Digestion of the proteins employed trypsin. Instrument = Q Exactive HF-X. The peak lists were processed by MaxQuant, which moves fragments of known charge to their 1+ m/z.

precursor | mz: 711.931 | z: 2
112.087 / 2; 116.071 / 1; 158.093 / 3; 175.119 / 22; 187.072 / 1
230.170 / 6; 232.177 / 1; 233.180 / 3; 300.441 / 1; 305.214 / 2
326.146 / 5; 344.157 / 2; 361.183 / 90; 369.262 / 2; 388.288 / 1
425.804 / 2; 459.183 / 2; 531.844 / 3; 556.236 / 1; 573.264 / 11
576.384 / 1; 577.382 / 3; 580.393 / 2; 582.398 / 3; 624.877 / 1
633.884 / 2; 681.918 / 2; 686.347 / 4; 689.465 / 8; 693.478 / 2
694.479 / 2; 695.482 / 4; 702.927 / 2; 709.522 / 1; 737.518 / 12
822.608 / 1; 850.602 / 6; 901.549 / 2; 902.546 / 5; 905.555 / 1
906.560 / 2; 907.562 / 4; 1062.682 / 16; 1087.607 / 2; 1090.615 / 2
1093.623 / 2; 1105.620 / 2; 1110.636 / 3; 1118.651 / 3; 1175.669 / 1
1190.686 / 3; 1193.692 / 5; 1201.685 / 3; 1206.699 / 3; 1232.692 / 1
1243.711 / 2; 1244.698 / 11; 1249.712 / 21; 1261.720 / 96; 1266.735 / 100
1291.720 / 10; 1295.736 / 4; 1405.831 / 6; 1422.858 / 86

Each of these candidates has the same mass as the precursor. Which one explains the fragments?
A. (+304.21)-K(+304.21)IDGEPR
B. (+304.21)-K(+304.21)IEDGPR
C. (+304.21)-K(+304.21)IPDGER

C, sequence (+304.21)-K(+304.21)IPDGER. How many b and y ions match? 6 for A, 6 for B and 9 for C.

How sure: fairly confident
Marked peaks:
175.119	y1
361.183	y3
573.264	y5
686.347	y6
737.518	b1
850.602	b2
1062.682	b4
531.844	b4(2+)
624.877	b6(2+)
158.093	y1-17
344.157	y3-17
459.183	y4-17
556.236	y5-17
709.522	a1
822.608	a2
702.927	precursor-18(2+)
1422.858	precursor
112.087	imm(R-17)
305.214	intact tag